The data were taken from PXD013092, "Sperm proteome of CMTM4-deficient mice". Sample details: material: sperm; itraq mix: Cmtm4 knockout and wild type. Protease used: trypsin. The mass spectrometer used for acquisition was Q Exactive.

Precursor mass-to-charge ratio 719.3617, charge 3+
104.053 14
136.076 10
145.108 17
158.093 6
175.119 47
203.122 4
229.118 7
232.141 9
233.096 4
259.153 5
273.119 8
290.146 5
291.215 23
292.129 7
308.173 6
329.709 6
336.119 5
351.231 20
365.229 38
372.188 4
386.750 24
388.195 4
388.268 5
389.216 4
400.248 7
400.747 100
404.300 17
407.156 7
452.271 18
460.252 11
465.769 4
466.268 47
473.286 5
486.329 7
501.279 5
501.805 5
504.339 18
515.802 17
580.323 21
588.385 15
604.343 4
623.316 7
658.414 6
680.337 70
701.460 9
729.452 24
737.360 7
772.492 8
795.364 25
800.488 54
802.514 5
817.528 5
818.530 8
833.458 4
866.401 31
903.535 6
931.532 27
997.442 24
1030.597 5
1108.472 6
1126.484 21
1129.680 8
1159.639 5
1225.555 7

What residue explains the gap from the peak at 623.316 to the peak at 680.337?
The residue matching the gap of 57.021 is glycine (G), residue mass 57.021.

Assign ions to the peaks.
175.119 y1 +R, 290.146 y2 +D, 389.216 y3 +V, 460.252 y4 +A, 623.316 y5 +Y, 680.337 y6 +G, 795.364 y7 +D, 866.401 y8 +A, 997.442 y9 +M, 1126.484 y10 +E, 1225.555 y11 +V, 232.141 b1 +(itraq4)-S, 504.339 b2 +K(itraq4), 658.414 b4 +PG, 329.709 b4 2+, 729.452 b5 +A, 365.229 b5 2+, 800.488 b6 +A, 400.747 b6 2+, 931.532 b7 +M, 466.268 b7 2+, 1030.597 b8 +V, 515.802 b8 2+, 1159.639 b9 +E, 580.323 b9 2+, 158.093 y1-NH3, 273.119 y2-NH3, 372.188 y3-NH3, 1108.472 y10-H2O, 486.329 b2-H2O, 701.460 a5, 772.492 a6, 903.535 a7, 229.118 internal-VE, 292.129 internal-GYA, 336.119 internal-DGY, 407.156 internal-ADGY, 104.053 immonium M, 136.076 immonium Y, 145.108 cleaved tag

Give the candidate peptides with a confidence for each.
(itraq4)-SK(itraq4)PGAAMVEMADGYAVDR
Confidence in the match: confident
Alternative assignments: n/a

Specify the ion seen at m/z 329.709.
The annotation at m/z 329.709 is b4 2+, which stands for the first 4 residues (SKPG), charge 2+.